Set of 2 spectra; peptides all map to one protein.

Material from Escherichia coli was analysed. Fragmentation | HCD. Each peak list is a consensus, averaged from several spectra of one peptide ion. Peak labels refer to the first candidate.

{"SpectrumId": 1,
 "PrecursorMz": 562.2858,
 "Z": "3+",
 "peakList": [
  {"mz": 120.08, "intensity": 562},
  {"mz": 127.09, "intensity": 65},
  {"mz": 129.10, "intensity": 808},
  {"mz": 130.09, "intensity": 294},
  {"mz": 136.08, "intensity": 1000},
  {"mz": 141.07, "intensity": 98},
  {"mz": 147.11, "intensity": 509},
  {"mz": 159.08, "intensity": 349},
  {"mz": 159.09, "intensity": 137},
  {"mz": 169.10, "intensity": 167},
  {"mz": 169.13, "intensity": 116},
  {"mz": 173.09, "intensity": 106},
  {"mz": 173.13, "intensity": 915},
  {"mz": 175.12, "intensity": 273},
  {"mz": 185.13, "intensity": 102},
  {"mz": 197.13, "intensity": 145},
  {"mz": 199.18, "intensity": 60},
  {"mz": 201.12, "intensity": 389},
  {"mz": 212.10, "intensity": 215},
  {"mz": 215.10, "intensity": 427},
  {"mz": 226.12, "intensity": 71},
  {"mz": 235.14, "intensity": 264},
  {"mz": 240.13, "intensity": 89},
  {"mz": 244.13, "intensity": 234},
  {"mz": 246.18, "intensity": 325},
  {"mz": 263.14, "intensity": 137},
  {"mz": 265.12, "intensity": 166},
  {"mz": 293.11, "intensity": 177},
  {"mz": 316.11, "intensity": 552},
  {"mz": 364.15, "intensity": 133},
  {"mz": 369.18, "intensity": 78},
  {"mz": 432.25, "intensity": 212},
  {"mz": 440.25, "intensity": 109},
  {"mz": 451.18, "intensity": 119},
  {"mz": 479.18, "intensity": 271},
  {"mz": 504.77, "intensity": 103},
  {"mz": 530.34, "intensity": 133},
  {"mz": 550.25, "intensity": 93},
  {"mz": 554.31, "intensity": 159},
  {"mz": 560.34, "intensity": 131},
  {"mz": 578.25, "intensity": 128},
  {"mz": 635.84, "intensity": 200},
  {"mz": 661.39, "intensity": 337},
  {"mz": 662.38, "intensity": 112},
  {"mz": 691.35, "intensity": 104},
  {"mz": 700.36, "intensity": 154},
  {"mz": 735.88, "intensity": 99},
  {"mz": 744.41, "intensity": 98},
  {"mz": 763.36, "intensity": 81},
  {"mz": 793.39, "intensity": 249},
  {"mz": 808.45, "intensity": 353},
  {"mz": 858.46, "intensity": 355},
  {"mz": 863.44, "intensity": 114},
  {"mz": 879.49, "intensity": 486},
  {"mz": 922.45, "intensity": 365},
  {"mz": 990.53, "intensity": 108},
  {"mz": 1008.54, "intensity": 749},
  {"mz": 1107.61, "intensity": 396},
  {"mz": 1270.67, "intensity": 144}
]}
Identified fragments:
m/z 147.11: y1
m/z 246.18: y2
m/z 432.25: y4
m/z 560.34: y5
m/z 661.39: y6
m/z 808.45: y7
m/z 879.49: y8
m/z 440.25: y8++
m/z 1008.54: y9
m/z 504.77: y9++
m/z 1107.61: y10
m/z 554.31: y10++
m/z 1270.67: y11
m/z 635.84: y11++
m/z 700.36: y12++
m/z 735.88: y13++
m/z 793.39: y14++
m/z 215.10: b2
m/z 578.25: b5
m/z 129.10: y1-H2O
m/z 130.09: y1-NH3
m/z 990.53: y9-H2O
m/z 691.35: y12-H2O++
m/z 550.25: a5
m/z 235.14: int(YV-CO)
m/z 263.14: int(YV)
m/z 265.12: int(EY-CO)
m/z 293.11: int(EY)
m/z 316.11: int(N(+0.98)AE)
m/z 364.15: int(AEY)
m/z 479.18: int(N(+0.98)AEY)
m/z 120.08: imm(F)
m/z 136.08: imm(Y)
m/z 662.38: y6 isotope
Match: VN(+0.98)AEYVEAFTKGEVK 0.99

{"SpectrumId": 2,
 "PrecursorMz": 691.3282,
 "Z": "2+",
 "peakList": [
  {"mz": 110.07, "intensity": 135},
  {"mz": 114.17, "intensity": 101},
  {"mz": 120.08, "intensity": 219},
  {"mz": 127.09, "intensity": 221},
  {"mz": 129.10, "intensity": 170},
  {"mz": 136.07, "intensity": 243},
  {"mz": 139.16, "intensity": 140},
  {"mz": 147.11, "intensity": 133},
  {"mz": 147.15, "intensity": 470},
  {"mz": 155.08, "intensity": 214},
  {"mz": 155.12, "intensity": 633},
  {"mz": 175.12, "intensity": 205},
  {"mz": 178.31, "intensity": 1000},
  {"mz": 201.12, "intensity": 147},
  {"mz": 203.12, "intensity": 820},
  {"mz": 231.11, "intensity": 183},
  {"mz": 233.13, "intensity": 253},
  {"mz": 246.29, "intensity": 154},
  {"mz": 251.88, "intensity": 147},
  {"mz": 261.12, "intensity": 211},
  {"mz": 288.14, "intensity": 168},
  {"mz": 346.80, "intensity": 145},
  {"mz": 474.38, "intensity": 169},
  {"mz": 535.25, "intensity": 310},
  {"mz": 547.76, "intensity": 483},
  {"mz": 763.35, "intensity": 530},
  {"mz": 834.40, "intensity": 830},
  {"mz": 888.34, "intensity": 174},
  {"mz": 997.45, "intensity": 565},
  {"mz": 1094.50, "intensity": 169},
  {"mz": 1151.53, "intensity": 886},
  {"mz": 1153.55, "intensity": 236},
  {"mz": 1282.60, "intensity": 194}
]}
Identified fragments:
m/z 147.11: y1
m/z 535.25: y5
m/z 763.35: y7
m/z 834.40: y8
m/z 997.45: y9
m/z 1094.50: y10
m/z 547.76: y10++
m/z 1151.53: y11
m/z 231.11: b2
m/z 288.14: b3
m/z 129.10: y1-H2O
m/z 261.12: y2-NH3
m/z 203.12: a2
m/z 127.09: int(GP-CO)
m/z 155.08: int(GP)
m/z 136.07: imm(Y)
Match: VMGPYADLAEGMK 0.99

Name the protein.
ATP synthase subunit alpha (atpA, P0ABB0).

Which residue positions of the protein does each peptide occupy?
VMGPYADLAEGMK (75-87), VNAEYVEAFTKGEVK (304-318).

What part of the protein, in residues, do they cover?
5% of the sequence (28 out of 513 residues).